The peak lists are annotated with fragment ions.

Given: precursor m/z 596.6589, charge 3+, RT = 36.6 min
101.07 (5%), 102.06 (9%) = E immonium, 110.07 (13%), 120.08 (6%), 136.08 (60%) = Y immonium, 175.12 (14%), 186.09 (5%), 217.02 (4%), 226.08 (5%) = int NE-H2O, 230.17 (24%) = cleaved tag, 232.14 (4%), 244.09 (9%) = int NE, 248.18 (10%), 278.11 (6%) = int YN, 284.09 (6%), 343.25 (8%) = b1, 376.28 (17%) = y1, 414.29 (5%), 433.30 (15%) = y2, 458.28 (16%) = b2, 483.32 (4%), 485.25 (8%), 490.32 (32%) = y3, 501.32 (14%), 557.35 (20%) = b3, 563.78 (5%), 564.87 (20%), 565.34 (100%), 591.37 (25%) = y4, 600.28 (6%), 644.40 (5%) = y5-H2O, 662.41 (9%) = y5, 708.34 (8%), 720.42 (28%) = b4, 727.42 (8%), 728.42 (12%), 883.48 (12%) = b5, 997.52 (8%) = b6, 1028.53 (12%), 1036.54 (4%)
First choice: (+229.16)-IN(+0.98)VYYNEATGGK(+229.16), probability 0.99
PTMs: a TMT 6/10/11-plex tag on the N-terminus, deamidation on N2 and a TMT 6/10/11-plex tag on K12 | Molecular formula: C75[13C]8H128N16[15N]2O25 | Mass error: +2.3 ppm | Bond coverage: 11 of 11 | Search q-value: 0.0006 | Measured neutral mass: 1786.955 Da

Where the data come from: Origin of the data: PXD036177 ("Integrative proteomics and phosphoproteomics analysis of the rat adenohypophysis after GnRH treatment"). Organism(s): Rattus norvegicus. The sample: material: adenohypophysis; multiplexed conditions: negative control and GnRH (gonadorelin) treated. Peptides were generated by digestion with trypsin. Instrument: Q Exactive HF (fragmentation by HCD).